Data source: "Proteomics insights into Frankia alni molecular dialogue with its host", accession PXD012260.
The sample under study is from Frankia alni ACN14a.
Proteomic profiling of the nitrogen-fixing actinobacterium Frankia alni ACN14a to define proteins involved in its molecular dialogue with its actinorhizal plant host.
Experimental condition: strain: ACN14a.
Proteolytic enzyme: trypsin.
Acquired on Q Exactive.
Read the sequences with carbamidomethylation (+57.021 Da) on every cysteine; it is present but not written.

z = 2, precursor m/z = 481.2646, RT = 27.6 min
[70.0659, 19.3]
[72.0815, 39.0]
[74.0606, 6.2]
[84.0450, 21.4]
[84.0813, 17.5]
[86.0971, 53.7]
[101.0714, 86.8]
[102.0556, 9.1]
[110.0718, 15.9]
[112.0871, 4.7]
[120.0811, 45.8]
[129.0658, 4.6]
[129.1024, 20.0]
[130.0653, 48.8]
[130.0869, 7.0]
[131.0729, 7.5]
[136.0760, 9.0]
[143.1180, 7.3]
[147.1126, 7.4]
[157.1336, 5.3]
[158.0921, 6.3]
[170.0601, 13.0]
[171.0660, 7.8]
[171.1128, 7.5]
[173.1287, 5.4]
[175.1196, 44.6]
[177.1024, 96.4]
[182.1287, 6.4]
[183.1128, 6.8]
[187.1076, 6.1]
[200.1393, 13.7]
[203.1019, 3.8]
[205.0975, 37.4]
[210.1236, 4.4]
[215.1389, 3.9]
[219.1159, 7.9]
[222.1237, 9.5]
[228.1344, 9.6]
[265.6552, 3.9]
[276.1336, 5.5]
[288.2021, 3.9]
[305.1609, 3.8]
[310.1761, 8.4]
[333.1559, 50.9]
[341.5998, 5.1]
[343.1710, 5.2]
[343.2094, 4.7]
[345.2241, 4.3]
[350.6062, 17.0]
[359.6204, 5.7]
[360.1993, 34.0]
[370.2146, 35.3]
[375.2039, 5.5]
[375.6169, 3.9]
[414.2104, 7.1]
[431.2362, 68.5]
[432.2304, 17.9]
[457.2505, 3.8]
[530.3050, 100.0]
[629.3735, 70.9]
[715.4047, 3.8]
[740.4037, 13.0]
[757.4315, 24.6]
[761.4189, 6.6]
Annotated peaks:
- 175.1196: y1
- 360.1993: y3
- 431.2362: y4
- 530.3050: y5
- 265.6552: y5 2+
- 629.3735: y6
- 757.4315: y7
- 205.0975: b2
- 333.1559: b3
- 158.0921: y1-NH3
- 343.1710: y3-NH3
- 740.4037: y7-NH3
- 414.2104: b4-H2O
- 177.1024: a2
- 305.1609: a3
- 129.0658: AG internal
- 143.1180: VA-CO internal
- 171.1128: VA internal
- 200.1393: QV-CO internal
- 228.1344: QV internal
- 276.1336: FQ internal
- 375.2039: FQV internal
- 72.0815: imm(V)
- 84.0450: imm(Q-NH3)
- 101.0714: imm(Q)
- 112.0871: imm(R-NH3)
- 120.0811: imm(F)
Call: GFQVVAGQR - 99%
Modifications: none; Chemical formula: C42H68N14O12; Theoretical neutral mass: 960.5141 Da; Mass error: +0.6 ppm; Residues the ladder does not order: G1-F2, G7-Q8